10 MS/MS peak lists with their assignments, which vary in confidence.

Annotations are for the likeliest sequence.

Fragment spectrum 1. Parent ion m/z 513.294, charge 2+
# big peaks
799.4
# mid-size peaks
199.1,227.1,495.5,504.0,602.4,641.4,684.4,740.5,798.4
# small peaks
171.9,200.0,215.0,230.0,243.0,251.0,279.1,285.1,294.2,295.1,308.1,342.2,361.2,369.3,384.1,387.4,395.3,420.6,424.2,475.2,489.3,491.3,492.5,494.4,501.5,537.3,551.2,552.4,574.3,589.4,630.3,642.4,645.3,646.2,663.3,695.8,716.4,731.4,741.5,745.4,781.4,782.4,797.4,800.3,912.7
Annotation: 199.1: a2, 227.1: b2, 295.1: y3, 342.2: b3, 424.2: y4, 489.3: b4, 504.0: prec-H2O(2+), 537.3: y5, 602.4: b5, 684.4: y6, 731.4: b6, 781.4: y7-H2O, 799.4: y7, 800.3: y7 iso1
Sequence: LIDFLESGK[Label:2H(4)]
How sure: 99%
Other candidates: none in contention
Modified residues: a SILAC label on K9; Elemental formula: C47H72[2H]4N10O15; Calculated monoisotopic mass: 1024.5743 Da; Observed mass: 1024.573 Da

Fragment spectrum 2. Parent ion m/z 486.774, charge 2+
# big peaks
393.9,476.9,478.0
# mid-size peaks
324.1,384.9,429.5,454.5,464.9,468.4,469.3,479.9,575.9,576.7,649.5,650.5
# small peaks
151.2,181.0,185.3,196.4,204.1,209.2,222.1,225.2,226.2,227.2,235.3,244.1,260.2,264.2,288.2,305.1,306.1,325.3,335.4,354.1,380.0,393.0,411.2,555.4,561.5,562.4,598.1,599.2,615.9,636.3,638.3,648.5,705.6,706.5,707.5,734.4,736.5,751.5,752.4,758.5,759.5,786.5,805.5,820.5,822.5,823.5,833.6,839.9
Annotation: 204.1: y2-H2O, 222.1: y2, 306.1: b3-H2O, 324.1: b3, 335.4: y3, 384.9: y7-H2O(2+), 393.9: y7(2+), 411.2: b4, 429.5: y8(2+), 478.0: prec-H2O(2+), 562.4: y5, 638.3: b6, 649.5: y6, 650.5: y6 iso1, 734.4: b7-NH3, 751.5: b7, 752.4: b7 iso1, 786.5: y7, 822.5: b8, 823.5: b8 iso1
Sequence: DAHSNLLAK[Label:2H(4)]
How sure: 99%
Other candidates: none in contention
Modified residues: a SILAC label on K9; Elemental formula: C41H65[2H]4N13O14; Calculated monoisotopic mass: 971.5338 Da; Observed mass: 971.533 Da

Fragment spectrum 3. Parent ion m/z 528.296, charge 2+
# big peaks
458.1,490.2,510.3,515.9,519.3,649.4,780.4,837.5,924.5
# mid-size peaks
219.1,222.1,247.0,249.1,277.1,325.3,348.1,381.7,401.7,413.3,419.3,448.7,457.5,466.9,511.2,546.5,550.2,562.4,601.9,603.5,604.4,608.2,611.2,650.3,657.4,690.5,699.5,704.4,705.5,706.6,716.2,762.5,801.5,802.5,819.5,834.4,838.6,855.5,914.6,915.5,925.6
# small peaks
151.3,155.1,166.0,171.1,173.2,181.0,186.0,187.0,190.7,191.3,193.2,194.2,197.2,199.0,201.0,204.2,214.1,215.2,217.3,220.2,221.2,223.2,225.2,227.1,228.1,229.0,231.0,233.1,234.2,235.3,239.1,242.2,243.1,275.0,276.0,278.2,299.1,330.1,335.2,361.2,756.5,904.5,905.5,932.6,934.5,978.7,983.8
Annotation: 151.3: y1, 201.0: b2-H2O, 219.1: b2, 222.1: y2, 335.2: y3, 348.1: b3-H2O, 419.3: y7(2+), 519.3: prec-H2O(2+), 562.4: y5, 608.2: b5, 690.5: y6, 704.4: b6-NH3, 834.4: b7, 837.5: y7, 838.6: y7 iso1, 905.5: b8, 924.5: y8, 925.6: y8 iso1
Sequence: MSFQNLLAK[Label:2H(4)]
How sure: 99%
Other candidates: none in contention
Modified residues: a SILAC label on K9; Elemental formula: C47H74[2H]4N12O13S; Calculated monoisotopic mass: 1054.5783 Da; Observed mass: 1054.577 Da

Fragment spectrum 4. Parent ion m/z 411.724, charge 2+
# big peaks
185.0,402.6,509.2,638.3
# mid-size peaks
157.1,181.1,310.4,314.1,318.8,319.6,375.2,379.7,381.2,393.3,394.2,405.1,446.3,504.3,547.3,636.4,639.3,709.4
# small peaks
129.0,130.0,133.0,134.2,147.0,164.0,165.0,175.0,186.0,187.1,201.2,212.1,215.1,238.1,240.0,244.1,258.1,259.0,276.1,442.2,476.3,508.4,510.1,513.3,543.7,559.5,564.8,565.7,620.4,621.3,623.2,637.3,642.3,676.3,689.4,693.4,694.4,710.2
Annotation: 157.1: a2, 181.1: y1, 185.0: b2, 314.1: b3, 381.2: y3, 402.6: prec-H2O(2+), 442.2: b4, 509.2: y4, 510.1: y4 iso1, 513.3: b5, 620.4: y5-H2O, 638.3: y5, 639.3: y5 iso1, 642.3: b6, 709.4: y6, 710.2: y6 iso1
Sequence: LAEQAER[Label:13C(6)]
How sure: 99%
Other candidates: none in contention
Modified residues: a heavy SILAC label on R7; Elemental formula: C27[13C]6H57N11O13; Calculated monoisotopic mass: 821.4339 Da; Observed mass: 821.433 Da

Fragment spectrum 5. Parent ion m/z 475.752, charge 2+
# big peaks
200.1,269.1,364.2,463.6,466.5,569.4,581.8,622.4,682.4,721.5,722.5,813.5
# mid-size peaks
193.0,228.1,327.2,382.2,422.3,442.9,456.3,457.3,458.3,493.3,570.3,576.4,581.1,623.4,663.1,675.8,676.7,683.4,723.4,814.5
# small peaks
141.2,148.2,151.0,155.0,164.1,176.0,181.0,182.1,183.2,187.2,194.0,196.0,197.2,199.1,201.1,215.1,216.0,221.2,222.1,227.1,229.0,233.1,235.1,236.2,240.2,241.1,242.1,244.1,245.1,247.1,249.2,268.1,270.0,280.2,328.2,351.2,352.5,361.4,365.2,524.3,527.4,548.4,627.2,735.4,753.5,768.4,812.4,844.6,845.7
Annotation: 181.0: y1, 241.1: a2, 269.1: b2, 328.2: y2, 364.2: b3-H2O, 382.2: b3, 466.5: prec-H2O(2+), 548.4: b5-H2O, 569.4: y5, 570.3: y5 iso1, 623.4: b6, 682.4: y6, 683.4: y6 iso1, 813.5: y7, 814.5: y7 iso1
Sequence: HMLPSGFR[Label:13C(6)]
How sure: 99%
Other candidates: none in contention
Modified residues: a heavy SILAC label on R8; Elemental formula: C36[13C]6H65N13O10S; Calculated monoisotopic mass: 949.4899 Da; Observed mass: 949.489 Da

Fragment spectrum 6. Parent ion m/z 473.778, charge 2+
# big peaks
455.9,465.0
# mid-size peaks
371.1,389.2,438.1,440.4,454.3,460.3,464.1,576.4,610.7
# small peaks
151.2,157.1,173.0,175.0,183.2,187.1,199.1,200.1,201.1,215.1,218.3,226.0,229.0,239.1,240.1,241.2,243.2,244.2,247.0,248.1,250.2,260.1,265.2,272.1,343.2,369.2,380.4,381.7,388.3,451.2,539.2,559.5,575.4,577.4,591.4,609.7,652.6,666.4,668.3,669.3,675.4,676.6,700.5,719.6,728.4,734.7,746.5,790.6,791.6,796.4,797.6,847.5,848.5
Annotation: 157.1: b2, 250.2: y2, 272.1: b3, 343.2: a4, 371.1: b4, 454.3: b5-H2O, 465.0: prec-H2O(2+), 576.4: y5, 577.4: y5 iso1, 675.4: y6, 790.6: y7, 791.6: y7 iso1, 796.4: b8, 847.5: y8, 848.5: y8 iso1
Sequence: VGDVTPQVK[Label:2H(4)]
How sure: 99%
Other candidates: none in contention
Modified residues: a SILAC label on K9; Elemental formula: C41H67[2H]4N11O14; Calculated monoisotopic mass: 945.5433 Da; Observed mass: 945.541 Da

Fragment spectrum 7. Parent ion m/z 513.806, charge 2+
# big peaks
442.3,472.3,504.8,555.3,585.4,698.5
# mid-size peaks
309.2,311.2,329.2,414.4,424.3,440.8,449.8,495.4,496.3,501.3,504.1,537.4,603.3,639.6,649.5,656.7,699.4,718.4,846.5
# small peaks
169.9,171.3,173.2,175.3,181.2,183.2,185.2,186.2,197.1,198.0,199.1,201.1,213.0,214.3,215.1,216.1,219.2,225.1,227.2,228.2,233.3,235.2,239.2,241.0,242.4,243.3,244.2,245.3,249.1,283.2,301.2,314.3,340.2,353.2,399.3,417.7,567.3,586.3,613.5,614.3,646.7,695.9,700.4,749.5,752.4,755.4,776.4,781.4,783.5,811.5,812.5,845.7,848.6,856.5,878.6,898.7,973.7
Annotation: 181.2: y1, 198.0: b3-H2O, 216.1: b3, 301.2: a4, 309.2: y2, 311.2: b4-H2O, 329.2: b4, 424.3: b5-H2O, 440.8: y7-H2O(2+), 442.3: b5, 449.8: y7(2+), 472.3: y3, 504.8: prec-H2O(2+), 537.4: b6-H2O, 555.3: b6, 567.3: y4-H2O, 585.4: y4, 586.3: y4 iso1, 698.5: y5, 699.4: y5 iso1, 718.4: b7, 811.5: y6, 846.5: b8, 898.7: y7
Sequence: GASLLLYQR[Label:13C(6)]
How sure: 99%
Other candidates: none in contention
Modified residues: a heavy SILAC label on R9; Elemental formula: C40[13C]6H77N13O13; Calculated monoisotopic mass: 1025.5965 Da; Observed mass: 1025.597 Da

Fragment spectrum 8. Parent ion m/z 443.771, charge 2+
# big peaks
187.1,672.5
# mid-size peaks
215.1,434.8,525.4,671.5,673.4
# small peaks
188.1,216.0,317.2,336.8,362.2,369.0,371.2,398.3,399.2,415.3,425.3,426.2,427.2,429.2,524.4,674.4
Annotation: 187.1: a2, 215.1: b2, 336.8: y6(2+), 362.2: b3, 434.8: prec-H2O(2+), 525.4: y5, 672.5: y6, 673.4: y6 iso1
Sequence: TLFGFLGK[Label:2H(4)]
How sure: 50%
Other candidates: none in contention
Observed mass: 885.527 Da

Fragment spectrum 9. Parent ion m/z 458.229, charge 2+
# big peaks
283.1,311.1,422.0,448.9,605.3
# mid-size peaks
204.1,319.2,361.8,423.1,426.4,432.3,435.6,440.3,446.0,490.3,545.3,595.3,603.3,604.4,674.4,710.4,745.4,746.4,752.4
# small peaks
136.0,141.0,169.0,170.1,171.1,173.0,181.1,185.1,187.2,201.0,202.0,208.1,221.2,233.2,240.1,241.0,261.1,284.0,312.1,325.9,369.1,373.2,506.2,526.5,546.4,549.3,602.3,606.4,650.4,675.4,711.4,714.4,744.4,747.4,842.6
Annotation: 283.1: a2, 311.1: b2, 448.9: prec-H2O(2+), 490.3: y5, 506.2: b4-NH3, 605.3: y6, 606.4: y6 iso1, 752.4: y7
Sequence: YFDPANGK[Label:2H(4)]
How sure: 95%
Other candidates: none in contention
Modified residues: a SILAC label on K8; Elemental formula: C42H54[2H]4N10O13; Calculated monoisotopic mass: 914.4436 Da; Observed mass: 914.443 Da

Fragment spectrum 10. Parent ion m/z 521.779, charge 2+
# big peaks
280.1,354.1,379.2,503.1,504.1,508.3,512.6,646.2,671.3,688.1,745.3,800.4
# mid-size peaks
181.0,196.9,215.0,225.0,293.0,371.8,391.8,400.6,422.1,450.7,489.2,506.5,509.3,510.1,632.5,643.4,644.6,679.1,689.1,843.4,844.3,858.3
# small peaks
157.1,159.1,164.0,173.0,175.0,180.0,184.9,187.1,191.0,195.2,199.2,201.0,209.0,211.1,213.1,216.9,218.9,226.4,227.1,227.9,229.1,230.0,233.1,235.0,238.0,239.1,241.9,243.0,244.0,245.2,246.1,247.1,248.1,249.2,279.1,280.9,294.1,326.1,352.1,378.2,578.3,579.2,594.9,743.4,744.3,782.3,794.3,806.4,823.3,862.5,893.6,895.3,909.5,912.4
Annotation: 181.0: y1, 215.0: a2, 225.0: b2-H2O, 243.0: b2, 280.1: y2, 354.1: b3-H2O, 379.2: y3, 391.8: y6-H2O(2+), 400.6: y6(2+), 508.3: y4, 509.3: y4 iso1, 512.6: prec-H2O(2+), 646.2: b5-H2O, 671.3: y5, 745.3: b6-H2O, 782.3: y6-H2O, 800.4: y6, 862.5: b7
Sequence: EIEYEVVR[Label:13C(6)]
How sure: 99%
Other candidates: none in contention
Modified residues: a heavy SILAC label on R8; Elemental formula: C40[13C]6H73N11O16; Calculated monoisotopic mass: 1041.5438 Da; Observed mass: 1041.543 Da

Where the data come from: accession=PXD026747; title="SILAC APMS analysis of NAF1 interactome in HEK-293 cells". The biological source of the sample is Homo sapiens. Affinity purification of GFP-tagged H/ACA RNP proteins (NAF1, NHP2, GAR1) from inducible HEK293 cells with SILAC labelling against control cells without the tagged protein. The aim is to map the interactome and the assembly intermediates of box H/ACA RNPs. SILAC (light/medium/heavy) GFP-Trap IP, SDS-PAGE, ten gel slices, in-gel trypsin digestion, nanoLC on LTQ Orbitrap Elite, CID in ion trap. Sample conditions: strain: Flp-In T-REx 293; material: cells; time: 3 h induction. Digest: trypsin. The instrument used was LTQ Orbitrap Elite. Fragment tolerance: 0.5 m/z.